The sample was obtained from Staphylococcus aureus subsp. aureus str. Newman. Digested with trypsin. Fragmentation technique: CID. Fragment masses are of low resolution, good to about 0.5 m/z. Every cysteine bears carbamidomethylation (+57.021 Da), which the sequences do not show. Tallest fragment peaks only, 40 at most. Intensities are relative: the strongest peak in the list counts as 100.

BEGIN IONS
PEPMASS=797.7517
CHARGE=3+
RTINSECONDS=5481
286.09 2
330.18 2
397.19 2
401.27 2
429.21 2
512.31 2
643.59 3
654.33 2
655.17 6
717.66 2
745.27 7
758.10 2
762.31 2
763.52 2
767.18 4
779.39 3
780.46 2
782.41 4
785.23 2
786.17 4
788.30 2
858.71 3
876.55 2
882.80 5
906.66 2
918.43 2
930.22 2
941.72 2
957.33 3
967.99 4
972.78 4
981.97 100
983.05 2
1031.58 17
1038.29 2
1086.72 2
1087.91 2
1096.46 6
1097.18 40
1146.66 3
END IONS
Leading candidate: VVMVPNTPTEK(+8)DDVIAENYLK(+8) (confidence 90%)
Calculated mass: 2390.2374 Da; Protein: Ribulose-5-phosphate reductase (tarJ, A0A0H3K5U9); Location: 84-104; Organism: Staphylococcus aureus
Peak labels: 745.27 = y6, 957.33 = y8, 981.97 = y17²⁺, 1031.58 = y18²⁺, 1097.18 = y19²⁺, 1146.66 = y20²⁺, 429.21 = b4, 1087.91 = y19-H2O²⁺